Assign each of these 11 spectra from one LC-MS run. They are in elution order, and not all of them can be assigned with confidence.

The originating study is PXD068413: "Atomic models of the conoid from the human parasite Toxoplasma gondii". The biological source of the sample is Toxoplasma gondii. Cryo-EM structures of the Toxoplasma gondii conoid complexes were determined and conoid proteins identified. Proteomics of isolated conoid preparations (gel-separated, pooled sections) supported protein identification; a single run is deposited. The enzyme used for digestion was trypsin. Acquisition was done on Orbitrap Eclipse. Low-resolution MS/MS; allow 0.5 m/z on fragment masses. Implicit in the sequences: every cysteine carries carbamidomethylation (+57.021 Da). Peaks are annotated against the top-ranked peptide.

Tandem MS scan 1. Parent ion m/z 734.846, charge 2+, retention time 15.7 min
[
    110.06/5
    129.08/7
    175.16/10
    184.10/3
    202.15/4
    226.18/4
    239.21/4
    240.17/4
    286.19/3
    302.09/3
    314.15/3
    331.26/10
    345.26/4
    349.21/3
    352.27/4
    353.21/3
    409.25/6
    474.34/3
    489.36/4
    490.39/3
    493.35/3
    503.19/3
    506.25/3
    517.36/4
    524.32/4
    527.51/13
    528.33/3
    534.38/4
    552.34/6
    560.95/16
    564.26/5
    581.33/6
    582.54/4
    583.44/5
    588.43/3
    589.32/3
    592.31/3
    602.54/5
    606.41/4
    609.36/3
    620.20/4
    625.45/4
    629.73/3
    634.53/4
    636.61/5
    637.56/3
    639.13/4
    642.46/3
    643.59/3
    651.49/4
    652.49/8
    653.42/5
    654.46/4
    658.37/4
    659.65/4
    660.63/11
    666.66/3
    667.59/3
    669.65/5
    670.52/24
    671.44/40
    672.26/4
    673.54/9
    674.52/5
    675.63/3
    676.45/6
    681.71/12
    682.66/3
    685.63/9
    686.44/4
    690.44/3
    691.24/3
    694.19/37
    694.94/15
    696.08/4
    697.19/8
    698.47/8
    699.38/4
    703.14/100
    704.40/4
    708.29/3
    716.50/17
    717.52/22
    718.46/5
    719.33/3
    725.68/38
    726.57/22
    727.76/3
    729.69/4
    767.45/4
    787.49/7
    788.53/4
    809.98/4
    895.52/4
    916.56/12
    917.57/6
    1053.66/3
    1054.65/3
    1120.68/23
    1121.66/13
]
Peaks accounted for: precursor-H2O²⁺ (725.68) | y9²⁺ (527.51) | y8 (916.56) | y1 (175.16) | y6 (673.54) | y7 (787.49) | y8+i (917.57) | b5 (552.34) | y6+i (674.52) | y5 (602.54) | imm(H) (110.06) | y7+i (788.53) | y3 (345.26) | a5 (524.32) | b5-H2O (534.38) | b3 (286.19) | y9 (1053.66) | y4 (474.34)
Proposed peptides:
1) EGVEHENAQELGR with an M+1 precursor, 90%
Theoretical neutral mass: 1466.6750 Da
Matched intensity: 18%
Neutral mass: 1467.677 Da (M+1 peak)

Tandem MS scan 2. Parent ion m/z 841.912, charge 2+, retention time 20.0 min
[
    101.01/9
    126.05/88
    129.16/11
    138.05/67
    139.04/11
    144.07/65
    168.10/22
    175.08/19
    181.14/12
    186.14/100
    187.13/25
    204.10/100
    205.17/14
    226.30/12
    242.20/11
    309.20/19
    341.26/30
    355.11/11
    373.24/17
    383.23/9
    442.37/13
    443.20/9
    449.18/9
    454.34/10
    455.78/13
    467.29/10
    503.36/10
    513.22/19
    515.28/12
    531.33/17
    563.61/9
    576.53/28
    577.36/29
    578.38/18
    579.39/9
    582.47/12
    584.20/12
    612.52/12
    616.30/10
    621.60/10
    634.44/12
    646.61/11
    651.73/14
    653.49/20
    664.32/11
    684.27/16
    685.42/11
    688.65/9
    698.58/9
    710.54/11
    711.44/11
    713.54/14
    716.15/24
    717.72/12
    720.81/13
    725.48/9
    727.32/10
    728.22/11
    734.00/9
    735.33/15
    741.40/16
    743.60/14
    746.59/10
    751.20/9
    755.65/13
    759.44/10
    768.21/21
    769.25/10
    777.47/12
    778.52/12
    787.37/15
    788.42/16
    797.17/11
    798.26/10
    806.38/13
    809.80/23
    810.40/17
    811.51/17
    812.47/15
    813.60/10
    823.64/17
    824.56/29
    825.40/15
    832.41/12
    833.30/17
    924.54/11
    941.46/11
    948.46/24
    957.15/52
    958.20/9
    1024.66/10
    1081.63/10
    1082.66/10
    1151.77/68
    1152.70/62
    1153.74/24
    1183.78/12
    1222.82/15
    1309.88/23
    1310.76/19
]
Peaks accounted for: y2-H2O (186.14) | y2 (204.10) | y10 (1151.77) | y10+i (1152.70) | y3 (341.26) | y10²⁺ (576.53) | y12 (1309.88) | y6 (653.49) | y12+i (1310.76) | b5-H2O (513.22) | b3 (373.24) | b5 (531.33) | b7 (741.40) | y11 (1222.82) | b4-H2O (442.37) | precursor-H2O²⁺ (832.41) | y5 (582.47) | b3-H2O (355.11) | y8 (941.46) | y1-H2O (129.16) | b10-H2O (1082.66) | a5 (503.36) | y4 (454.34)
Proposed peptides:
1) M(ox)PQSAPICQAQLHGK with an M+1 precursor, 99%
Theoretical neutral mass: 1680.8076 Da
Matched intensity: 34%
Neutral mass: 1681.809 Da (M+1 peak)

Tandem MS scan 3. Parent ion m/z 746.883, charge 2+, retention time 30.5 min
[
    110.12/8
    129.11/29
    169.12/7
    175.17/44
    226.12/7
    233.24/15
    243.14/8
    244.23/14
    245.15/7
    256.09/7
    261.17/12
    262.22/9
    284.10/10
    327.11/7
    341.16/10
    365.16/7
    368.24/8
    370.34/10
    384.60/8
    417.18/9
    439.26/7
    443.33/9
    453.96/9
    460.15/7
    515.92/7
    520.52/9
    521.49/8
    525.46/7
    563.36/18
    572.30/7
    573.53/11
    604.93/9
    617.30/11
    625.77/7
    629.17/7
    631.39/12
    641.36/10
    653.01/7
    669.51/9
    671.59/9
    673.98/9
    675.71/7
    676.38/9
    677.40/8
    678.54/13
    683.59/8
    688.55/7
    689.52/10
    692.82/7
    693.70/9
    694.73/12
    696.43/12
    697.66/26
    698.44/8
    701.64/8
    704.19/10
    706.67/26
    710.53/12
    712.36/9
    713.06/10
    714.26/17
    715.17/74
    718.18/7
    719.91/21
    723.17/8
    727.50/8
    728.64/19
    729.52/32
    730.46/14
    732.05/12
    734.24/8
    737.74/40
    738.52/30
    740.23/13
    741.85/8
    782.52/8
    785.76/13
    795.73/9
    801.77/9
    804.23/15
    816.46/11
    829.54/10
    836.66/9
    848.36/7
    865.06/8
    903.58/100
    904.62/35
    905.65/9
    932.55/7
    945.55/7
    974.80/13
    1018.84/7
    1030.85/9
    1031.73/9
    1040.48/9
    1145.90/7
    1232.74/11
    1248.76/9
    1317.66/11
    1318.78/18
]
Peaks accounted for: y1 (175.17) | precursor-H2O²⁺ (737.74) | b2 (244.23) | b12 (1317.66) | y7 (816.46) | b3-NH3 (284.10) | b6 (676.38) | y11 (1248.76) | b2-H2O (226.12) | y6 (688.55) | y8 (945.55)
Proposed peptides:
1) SRGFVEQTLPSDR with an M+1 precursor, 60%
2) M(ox)LSNKPQDFQIR, 15%
More than one peptide fits the precursor and some of the fragments.
Neutral mass: 1491.751 Da (M+1 peak)

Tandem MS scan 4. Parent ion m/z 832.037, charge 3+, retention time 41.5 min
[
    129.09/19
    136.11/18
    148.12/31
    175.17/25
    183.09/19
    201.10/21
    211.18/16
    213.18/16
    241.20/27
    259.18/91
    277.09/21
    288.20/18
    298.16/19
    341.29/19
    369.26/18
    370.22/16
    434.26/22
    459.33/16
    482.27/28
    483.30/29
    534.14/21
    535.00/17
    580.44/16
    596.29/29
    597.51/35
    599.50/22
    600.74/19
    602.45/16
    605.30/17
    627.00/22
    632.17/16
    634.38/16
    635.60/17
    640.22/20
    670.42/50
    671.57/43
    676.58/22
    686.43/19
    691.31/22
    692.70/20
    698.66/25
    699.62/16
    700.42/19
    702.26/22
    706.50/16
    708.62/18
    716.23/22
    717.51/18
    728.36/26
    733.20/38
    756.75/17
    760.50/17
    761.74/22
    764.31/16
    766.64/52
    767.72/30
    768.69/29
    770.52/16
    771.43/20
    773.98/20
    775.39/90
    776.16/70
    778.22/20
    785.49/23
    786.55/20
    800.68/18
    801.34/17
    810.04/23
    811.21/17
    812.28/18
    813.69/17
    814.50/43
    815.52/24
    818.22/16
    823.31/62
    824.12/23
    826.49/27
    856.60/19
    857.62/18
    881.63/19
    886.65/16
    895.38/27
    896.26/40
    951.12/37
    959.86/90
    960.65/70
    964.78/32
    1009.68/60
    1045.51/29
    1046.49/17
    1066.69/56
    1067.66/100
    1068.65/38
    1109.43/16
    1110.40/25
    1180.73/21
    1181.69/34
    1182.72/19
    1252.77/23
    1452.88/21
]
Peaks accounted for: b17²⁺ (959.86) | b18²⁺ (1009.68) | b14²⁺ (766.64) | b17-H2O²⁺ (951.12) | b16³⁺ (597.51) | y1 (148.12) | b16²⁺ (895.38) | b6 (728.36) | b5 (599.50) | y2 (277.09) | a1 (129.09) | b3 (341.29) | b20²⁺ (1109.43) | b2-NH3 (211.18) | b10²⁺ (580.44)
Proposed peptides:
1) RAIQ(deam)EESKESATAEEEEVAEEE, 95%
Theoretical neutral mass: 2493.0878 Da
Matched intensity: 18%
Neutral mass: 2493.089 Da

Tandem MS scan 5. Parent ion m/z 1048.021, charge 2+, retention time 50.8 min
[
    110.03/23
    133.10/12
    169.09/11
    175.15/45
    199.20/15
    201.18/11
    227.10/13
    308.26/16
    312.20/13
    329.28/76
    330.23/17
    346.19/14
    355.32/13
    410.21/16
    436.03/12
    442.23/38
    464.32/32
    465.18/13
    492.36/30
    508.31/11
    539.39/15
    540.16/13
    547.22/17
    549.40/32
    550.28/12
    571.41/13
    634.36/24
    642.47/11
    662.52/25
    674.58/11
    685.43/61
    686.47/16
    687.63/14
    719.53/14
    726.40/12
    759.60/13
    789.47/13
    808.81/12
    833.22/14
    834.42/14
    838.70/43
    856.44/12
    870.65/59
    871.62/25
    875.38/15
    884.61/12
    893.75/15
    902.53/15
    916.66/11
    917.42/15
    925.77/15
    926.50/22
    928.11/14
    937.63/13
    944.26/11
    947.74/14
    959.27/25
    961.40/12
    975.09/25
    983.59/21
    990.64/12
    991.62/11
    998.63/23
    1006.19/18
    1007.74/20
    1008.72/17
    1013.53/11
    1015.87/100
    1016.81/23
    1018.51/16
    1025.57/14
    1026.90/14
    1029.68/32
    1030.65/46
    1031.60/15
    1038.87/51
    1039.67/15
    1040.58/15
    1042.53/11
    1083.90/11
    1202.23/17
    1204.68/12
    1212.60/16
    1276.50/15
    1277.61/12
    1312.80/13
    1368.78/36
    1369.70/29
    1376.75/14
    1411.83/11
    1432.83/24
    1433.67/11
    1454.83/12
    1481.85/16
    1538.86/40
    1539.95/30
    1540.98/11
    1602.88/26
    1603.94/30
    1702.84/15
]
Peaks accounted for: y3 (329.28) | y6 (685.43) | y16²⁺ (870.65) | precursor-H2O²⁺ (1038.87) | y1 (175.15) | y4 (442.23) | a4 (464.32) | b5 (549.40) | b4 (492.36) | y15+i (1603.94) | y15 (1602.88) | b6 (662.52) | y13 (1432.83) | imm(H) (110.03) | y9 (1018.51) | y6+i (686.47) | y11 (1276.50) | a2 (199.20) | b9 (947.74) | b7 (719.53) | y3-NH3 (312.20) | b2 (227.10) | y5 (571.41) | b3 (355.32) | b5+i (550.28) | y11+i (1277.61) | y13+i (1433.67)
Proposed peptides:
1) ILQHGLGVEEM(ox)ADNELPGR with an M+1 precursor, 99%
Theoretical neutral mass: 2093.0212 Da
Matched intensity: 36%
Neutral mass: 2094.027 Da (M+1 peak)

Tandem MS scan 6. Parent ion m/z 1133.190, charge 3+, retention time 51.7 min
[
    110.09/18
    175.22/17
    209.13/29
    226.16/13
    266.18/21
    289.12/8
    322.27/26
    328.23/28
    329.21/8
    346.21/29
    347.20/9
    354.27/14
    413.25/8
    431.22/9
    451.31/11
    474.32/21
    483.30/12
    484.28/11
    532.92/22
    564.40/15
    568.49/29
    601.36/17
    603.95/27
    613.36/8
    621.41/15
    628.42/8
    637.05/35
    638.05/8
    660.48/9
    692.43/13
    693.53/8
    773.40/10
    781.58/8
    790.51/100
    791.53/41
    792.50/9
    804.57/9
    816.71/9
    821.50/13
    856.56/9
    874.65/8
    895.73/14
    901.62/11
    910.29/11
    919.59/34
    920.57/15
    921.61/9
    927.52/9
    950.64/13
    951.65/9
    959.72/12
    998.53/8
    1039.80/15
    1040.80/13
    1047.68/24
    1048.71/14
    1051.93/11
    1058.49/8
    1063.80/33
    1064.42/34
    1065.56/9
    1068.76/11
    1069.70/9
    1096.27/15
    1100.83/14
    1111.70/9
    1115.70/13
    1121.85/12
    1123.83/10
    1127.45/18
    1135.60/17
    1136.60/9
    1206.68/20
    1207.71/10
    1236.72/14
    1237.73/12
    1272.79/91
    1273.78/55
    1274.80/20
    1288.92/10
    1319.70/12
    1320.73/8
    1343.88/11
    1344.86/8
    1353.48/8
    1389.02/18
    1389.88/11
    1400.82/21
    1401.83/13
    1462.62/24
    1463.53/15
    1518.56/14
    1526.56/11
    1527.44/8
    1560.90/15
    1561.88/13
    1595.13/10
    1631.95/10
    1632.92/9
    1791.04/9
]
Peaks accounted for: y6 (790.51) | y10 (1272.79) | y10+i (1273.78) | y6+i (791.53) | y10²⁺ (637.05) | b9 (1064.42) | y7 (919.59) | y29³⁺ (1063.80) | b10²⁺ (568.49) | b2 (209.13) | b3 (346.21) | b3-H2O (328.23) | b11²⁺ (603.95) | y2 (322.27) | y27²⁺ or b13-NH3 (1462.62) | y8 (1047.68) | b9²⁺ (532.92) | b4 (474.32) | y12 (1400.82) | b11 (1206.68) | imm(H) (110.09) | y26²⁺ (1389.02) | b10 (1135.60) | y1 (175.22) | y13 (1560.90) | y20²⁺ (1096.27) | y4 (564.40) | y7+i (920.57) | b5 (621.41) | y19²⁺ (1039.80) | y16²⁺ (895.73) | y8+i (1048.71) | b7 (821.50) | b6 (692.43) | y13+i (1561.88) | b8 or y18-H2O²⁺ (950.64) | y12+i (1401.83) | b12 (1319.70) | y18²⁺ (959.72) | y28²⁺ (1526.56) | y3 (451.31) | y11 or b26-H2O²⁺ (1343.88) | y14 (1631.95) | b11+i (1207.71) | y24²⁺ (1288.92) | y29²⁺ (1595.13) | y14+i (1632.92) | b22²⁺ (1111.70) | b9+i (1065.56) | y14²⁺ or y23³⁺ (816.71) | b15²⁺ (804.57) | b10+i (1136.60) | y25²⁺ (1353.48) | b17-H2O²⁺ (874.65) | b12+i (1320.73) | b19²⁺ (998.53)
Proposed peptides:
1) AHHQFAEENAALCGAGTACGAPQKEPEIEFR with an M+1 precursor, 80%
2) AHHQFAEENAALCGAGTACGAPQ(deam)KEPEIEFR, 20%
The 1 Da shift has two readings: isotope or deamidation.
Neutral mass: 3396.548 Da (M+1 peak)

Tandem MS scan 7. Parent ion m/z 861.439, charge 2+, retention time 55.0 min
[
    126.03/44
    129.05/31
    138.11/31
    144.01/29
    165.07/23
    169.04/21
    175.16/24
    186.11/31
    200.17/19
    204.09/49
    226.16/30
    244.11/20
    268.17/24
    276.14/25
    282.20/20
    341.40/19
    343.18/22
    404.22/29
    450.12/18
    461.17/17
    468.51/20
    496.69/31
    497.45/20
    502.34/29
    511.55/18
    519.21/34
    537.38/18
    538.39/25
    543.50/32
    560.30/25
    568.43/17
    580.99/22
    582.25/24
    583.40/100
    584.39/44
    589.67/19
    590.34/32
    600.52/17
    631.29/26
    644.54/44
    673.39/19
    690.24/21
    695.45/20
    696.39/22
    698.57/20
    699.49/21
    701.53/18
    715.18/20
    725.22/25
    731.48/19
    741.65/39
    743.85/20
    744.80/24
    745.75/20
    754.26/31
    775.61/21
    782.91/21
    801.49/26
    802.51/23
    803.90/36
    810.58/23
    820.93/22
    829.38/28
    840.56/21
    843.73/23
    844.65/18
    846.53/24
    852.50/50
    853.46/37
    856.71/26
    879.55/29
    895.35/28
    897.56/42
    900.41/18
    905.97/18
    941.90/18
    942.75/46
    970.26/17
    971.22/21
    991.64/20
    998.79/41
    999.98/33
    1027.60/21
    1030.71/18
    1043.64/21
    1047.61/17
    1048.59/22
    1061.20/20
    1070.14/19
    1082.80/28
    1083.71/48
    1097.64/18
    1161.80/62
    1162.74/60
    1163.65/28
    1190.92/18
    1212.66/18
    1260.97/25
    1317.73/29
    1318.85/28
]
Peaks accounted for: y5 (583.40) | y10 (1161.80) | y5+i (584.39) | y8 (897.56) | y9 (998.79) | y12 (1317.73) | b3 (404.22) | y8-H2O (879.55) | b8 (895.35) | y12+i (1318.85) | b2 (276.14) | b5 (560.30) | y11 (1260.97) | y1 (175.16) | y4-H2O (468.51) | a6 (695.45) | y6 (698.57) | b4 (461.17)
Proposed peptides:
1) M(ox)QQGVYTAQDPLVVR with an M+1 precursor, 99%
Theoretical neutral mass: 1719.8614 Da
Matched intensity: 23%
Neutral mass: 1720.863 Da (M+1 peak)

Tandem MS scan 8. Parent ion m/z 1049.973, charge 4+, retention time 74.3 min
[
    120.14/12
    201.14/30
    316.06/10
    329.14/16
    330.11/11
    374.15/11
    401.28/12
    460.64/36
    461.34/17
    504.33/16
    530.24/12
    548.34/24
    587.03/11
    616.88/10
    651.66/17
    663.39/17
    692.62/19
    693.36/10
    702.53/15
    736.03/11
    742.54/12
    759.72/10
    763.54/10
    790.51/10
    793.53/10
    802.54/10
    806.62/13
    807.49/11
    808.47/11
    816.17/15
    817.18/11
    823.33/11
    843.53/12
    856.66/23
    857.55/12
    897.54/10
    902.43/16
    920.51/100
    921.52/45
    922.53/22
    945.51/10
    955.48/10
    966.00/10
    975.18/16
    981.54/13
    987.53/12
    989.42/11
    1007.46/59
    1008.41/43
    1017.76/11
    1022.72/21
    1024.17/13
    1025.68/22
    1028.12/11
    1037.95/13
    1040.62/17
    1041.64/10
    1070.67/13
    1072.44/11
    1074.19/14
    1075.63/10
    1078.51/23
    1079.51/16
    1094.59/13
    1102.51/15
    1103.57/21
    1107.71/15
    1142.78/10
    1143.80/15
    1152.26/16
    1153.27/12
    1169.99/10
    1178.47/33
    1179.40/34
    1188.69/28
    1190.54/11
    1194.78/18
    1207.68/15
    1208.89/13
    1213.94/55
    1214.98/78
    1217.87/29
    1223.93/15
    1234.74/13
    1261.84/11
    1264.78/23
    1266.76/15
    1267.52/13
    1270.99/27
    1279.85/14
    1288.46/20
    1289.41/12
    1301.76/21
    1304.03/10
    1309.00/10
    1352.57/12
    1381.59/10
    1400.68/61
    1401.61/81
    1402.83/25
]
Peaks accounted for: y9 (920.51) | y10 (1007.46) | y9+i (921.52) | y10+i (1008.41) | y9²⁺ (460.64) | a2 (201.14) | y6 (548.34) | y11 (1078.51) | y7 (663.39) | y9-H2O (902.43) | y11+i (1079.51) | b23²⁺ (1266.76) | y12 (1207.68) | b15²⁺ (816.17) | b21-H2O²⁺ (1143.80) | imm(F) (120.14) | y12-NH3 (1190.54) | y10-H2O (989.42) | y8 (823.33) | b9 (955.48)
Proposed peptides:
1) EVPEGEEKGDLFQATVESETKEVAAEEGEASPCDGGASEK with an M+1 precursor, 90%
Theoretical neutral mass: 4194.8547 Da
Matched intensity: 27%
Neutral mass: 4195.863 Da (M+1 peak)

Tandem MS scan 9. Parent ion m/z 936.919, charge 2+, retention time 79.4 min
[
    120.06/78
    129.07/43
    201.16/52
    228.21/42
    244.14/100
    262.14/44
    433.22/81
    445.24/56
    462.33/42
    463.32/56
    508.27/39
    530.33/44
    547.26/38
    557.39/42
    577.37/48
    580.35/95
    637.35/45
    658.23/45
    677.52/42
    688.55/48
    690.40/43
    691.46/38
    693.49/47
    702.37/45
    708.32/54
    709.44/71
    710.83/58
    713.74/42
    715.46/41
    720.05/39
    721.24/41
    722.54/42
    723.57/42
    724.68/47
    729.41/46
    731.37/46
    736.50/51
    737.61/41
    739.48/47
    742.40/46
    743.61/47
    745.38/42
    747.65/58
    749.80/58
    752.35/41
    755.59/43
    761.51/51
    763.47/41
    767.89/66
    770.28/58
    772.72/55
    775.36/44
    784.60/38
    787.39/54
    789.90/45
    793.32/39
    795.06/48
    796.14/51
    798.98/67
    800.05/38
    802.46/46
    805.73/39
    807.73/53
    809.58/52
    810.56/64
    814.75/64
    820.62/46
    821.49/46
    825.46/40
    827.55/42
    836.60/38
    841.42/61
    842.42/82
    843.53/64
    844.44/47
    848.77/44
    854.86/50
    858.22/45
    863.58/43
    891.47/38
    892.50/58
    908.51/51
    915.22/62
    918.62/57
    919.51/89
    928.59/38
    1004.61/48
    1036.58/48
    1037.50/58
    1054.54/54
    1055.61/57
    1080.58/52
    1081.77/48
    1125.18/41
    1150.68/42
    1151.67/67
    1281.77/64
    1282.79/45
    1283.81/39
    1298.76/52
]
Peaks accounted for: -
Proposed peptides: no reliable match
Neutral mass: 1871.823 Da

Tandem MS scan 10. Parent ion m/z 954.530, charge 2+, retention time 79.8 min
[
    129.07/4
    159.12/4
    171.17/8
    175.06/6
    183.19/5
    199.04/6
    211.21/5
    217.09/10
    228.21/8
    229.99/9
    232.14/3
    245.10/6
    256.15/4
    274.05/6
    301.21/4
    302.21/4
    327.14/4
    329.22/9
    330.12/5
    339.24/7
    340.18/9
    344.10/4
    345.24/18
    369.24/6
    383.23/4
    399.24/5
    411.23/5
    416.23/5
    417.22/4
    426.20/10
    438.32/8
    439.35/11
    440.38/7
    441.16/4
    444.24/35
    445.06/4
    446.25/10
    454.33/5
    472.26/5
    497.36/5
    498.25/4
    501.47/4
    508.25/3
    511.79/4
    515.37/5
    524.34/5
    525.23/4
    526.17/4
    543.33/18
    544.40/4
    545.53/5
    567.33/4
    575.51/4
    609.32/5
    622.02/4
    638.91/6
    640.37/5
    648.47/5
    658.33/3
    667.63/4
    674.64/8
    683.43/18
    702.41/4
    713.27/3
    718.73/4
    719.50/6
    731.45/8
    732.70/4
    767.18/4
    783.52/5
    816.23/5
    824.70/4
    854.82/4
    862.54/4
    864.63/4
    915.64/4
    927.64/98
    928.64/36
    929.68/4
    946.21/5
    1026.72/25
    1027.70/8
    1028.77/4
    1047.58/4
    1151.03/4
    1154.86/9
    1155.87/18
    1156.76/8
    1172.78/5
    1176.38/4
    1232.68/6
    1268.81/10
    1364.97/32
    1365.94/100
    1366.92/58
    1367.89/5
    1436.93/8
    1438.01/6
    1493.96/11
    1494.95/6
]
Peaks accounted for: y13 (1365.94) | y9 (927.64) | y13+i (1366.92) | y9+i (928.64) | a5 (444.24) | y10 (1026.72) | b6 (543.33) | y13²⁺ (683.43) | y11 (1155.87) | y3 (345.24) | y15 (1493.96) | y12 (1268.81) | y4 (446.25) | a2 (171.17) | y10+i (1027.70) | y14 (1436.93) | y11+i (1156.76) | y7 (731.45) | y15+i (1494.95) | y14+i (1438.01) | b5 (472.26) | a6 (515.37) | b5-H2O (454.33) | b7 (640.37) | b9-H2O (864.63) | y5 (575.51) | b6+i (544.40) | y2 (232.14)
Proposed peptides:
1) VVDTGAPIQ(deam)VPVGVETLGR, 95%
Theoretical neutral mass: 1907.0364 Da
Matched intensity: 57%
Neutral mass: 1907.045 Da

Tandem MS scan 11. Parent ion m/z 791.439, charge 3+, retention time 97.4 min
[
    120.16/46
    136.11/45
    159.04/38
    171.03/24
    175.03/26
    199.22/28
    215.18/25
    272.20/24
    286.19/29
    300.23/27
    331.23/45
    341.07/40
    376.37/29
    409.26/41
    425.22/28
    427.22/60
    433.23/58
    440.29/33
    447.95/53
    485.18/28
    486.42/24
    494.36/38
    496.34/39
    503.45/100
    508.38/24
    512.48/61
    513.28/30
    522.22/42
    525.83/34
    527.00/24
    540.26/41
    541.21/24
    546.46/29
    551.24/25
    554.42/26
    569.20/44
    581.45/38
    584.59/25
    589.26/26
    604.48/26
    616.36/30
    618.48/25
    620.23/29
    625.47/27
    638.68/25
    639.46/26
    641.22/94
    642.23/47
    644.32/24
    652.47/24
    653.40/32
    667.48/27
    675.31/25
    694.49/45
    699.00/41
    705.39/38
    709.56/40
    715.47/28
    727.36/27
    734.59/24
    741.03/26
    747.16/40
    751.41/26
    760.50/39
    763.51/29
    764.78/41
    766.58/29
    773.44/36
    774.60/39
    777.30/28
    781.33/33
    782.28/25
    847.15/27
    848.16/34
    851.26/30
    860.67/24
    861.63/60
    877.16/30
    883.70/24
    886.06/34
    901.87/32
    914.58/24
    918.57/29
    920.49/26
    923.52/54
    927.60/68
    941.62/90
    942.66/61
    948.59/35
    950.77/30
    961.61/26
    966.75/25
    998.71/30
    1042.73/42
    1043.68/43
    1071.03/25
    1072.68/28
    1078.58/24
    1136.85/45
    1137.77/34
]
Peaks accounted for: b10²⁺ (512.48) | y9 (861.63) | y5 (433.23) | b9²⁺ (447.95) | b11 or y12 (1136.85) | y12²⁺ or b11²⁺ (569.20) | y8 (760.50) | y10 (948.59) | b7 (653.40) | b20²⁺ (998.71) | b8 (766.58) | y4 (376.37) | y6 (546.46) | b22²⁺ (1071.03) | y14²⁺ (675.31) | y13²⁺ or b12²⁺ (618.48) | y3-NH3 (272.20)
Proposed peptides:
1) TGRVPAAIQELVSTSTTLLGSGGR with an M+1 precursor, 99%
Theoretical neutral mass: 2370.2867 Da
Matched intensity: 18%
Neutral mass: 2371.295 Da (M+1 peak)